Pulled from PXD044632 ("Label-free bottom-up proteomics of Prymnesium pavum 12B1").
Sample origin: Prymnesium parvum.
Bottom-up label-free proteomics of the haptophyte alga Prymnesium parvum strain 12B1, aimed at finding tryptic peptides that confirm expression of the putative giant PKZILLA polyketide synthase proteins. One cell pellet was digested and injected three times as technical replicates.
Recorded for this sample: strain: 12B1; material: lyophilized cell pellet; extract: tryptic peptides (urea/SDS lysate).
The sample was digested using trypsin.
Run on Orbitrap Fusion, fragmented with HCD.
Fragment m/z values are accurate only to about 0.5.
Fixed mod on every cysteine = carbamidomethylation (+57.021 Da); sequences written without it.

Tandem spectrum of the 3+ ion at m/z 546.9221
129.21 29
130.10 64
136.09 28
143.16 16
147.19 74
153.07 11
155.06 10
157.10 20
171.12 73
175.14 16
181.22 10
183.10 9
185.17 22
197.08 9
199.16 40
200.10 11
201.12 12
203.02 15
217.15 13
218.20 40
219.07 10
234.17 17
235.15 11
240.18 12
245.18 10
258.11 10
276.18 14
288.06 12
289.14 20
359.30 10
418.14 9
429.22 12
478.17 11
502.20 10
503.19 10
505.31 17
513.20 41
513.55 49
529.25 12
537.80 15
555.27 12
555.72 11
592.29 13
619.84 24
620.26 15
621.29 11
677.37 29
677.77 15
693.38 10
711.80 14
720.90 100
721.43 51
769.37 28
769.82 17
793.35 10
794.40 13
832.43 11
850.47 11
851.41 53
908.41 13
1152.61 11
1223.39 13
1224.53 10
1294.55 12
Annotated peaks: 147.19 is y1 +K; 218.20 is y2 +A; 289.14 is y3 +A; 418.14 is y4 +E; 505.31 is y5 +S; 555.27 is y10²⁺; 619.84 is y11²⁺ +E; 677.37 is y12²⁺ +D; 720.90 is y13²⁺ +S; 769.37 is y14²⁺ +P; 513.55 is y14³⁺; 199.16 is b2 +TP; 693.38 is b6; 130.10 is y1-NH3; 181.22 is b2-H2O; 832.43 is b7-NH3; 171.12 is a2; 258.11 is a3; 201.12 is y2-NH3 or b4²⁺; 136.09 is immonium Y
ID: TPSDEYRDGISEAAK (very strong, 99%)
PTMs: none
Chemical formula: C68H107N19O28
Calculated monoisotopic mass: 1637.7533 Da
Error: -5.4 ppm
Matched intensity: 49%
Bond coverage: 11 of 14
Neutral mass: 1637.744 Da
Residues whose order the peaks leave open: R7-I10